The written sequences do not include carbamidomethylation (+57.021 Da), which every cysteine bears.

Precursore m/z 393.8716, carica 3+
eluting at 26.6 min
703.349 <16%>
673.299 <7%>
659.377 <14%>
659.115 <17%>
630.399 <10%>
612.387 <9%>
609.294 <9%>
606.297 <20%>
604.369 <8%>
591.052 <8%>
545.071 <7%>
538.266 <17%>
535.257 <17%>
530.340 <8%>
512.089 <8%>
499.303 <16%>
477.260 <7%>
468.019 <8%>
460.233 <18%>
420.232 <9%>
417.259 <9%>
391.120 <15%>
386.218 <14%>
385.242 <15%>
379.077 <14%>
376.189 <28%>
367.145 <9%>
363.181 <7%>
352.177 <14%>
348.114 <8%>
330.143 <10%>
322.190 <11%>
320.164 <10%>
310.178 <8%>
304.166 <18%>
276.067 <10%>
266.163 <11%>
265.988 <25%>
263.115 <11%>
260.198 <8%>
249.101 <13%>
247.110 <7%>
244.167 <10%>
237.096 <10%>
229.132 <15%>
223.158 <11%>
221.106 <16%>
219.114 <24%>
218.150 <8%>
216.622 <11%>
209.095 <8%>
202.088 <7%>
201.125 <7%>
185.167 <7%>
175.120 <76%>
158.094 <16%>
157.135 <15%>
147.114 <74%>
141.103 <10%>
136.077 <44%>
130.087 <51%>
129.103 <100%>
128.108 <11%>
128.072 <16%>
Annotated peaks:
- 147.11: y1+
- 260.20: y2+
- 420.23: y3+
- 535.26: y4+
- 606.30: y5+
- 703.35: y6+
- 352.18: y6++
- 266.16: b2+
- 477.26: b4+
- 129.10: y1-H2O+
- 130.09: y1-NH3+
- 460.23: b4-NH3+
Top candidate: HKPNPADCLK, 0.99
PTMs: only the fixed ones | Formula: C50H82N16O15S | Calculated monoisotopic mass: 1178.5866 Da | Mass error: +5.4 ppm | Matched intensity: 32% | Bonds covered: 7 of 9 | From protein: Ubiquitin carboxyl-terminal hydrolase (A0A8R2AHL9) | Species: Bombyx mori | Measured neutral mass: 1178.593 Da | Order not fixed by the main ion series: H1-K2, P3-N4

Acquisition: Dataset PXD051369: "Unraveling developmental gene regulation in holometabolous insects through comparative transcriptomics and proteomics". The material is from Bombyx mori. The sample: material: whole animal; time: egg, freshly laid (white); stage: egg. Proteolytic enzyme: trypsin. Fragment spectra were generated by HCD and measured on Orbitrap Exploris 480.